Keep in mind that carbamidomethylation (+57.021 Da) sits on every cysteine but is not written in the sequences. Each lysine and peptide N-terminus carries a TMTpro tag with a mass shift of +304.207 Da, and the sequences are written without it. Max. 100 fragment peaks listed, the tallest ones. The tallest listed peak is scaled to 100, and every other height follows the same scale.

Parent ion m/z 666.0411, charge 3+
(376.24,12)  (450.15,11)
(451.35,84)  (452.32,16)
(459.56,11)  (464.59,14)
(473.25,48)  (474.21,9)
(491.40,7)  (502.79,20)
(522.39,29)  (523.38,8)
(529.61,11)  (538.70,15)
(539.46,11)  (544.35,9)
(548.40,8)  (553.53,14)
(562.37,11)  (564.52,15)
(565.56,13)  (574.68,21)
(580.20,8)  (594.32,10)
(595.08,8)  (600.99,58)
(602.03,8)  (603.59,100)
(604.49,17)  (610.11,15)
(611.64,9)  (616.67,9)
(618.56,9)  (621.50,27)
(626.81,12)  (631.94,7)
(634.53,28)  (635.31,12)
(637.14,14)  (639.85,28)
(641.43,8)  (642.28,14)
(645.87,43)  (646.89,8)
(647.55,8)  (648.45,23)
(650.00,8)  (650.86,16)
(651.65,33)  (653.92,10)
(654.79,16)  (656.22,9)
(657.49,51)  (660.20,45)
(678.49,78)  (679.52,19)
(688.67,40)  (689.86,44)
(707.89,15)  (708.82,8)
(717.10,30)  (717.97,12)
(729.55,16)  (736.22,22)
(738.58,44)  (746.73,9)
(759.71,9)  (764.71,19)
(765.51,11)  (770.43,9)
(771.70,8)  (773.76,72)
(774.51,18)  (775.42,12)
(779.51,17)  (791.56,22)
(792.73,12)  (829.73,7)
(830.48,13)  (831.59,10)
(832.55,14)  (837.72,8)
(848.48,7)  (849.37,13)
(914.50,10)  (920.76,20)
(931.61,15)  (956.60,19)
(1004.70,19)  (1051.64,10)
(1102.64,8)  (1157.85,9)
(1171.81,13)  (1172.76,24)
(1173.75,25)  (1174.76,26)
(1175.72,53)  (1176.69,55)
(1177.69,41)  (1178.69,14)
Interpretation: SHSITN(deam)MEIGGLK
Est. probability: 0.95
Monoisotopic mass: 1995.0956 Da
Precursor mass error: +2.9 ppm
Intensity explained: 31%
Cleavages seen: 9 of 12
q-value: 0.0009
Protein's organism: Homo sapiens
Stretches of unproven order: S1-I4
Peak identities:
* 451.35 = y1
* 452.32 = y1+i
* 473.25 = b6^2
* 538.70 = b7^2
* 564.52 = y2
* 603.59 = b8^2
* 621.50 = y3
* 634.53 = y9^2
* 678.49 = y4
* 679.52 = y4+i
* 688.67 = b10^2
* 717.10 = b11^2
* 729.55 = b4
* 773.76 = b12^2
* 791.56 = y5
* 792.73 = y5+i
* 830.48 = b5
* 1051.64 = y7

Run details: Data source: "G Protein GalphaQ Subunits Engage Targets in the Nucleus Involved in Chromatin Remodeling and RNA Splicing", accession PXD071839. Sampled organism(s): Homo sapiens. The sample: strain: HEK293A; material: cells; extract: streptavidin pulldown of biotinylated proteins; multiplexed conditions: Galphaq(Q209L)-TurboID, Galphaq(wild type)-TurboID, TurboID-CaaX control. Enzymatic digestion was performed using trypsin. Instrument used: Orbitrap Fusion. Fragmentation used: CID. Low-resolution MS/MS; allow 0.5 m/z on fragment masses.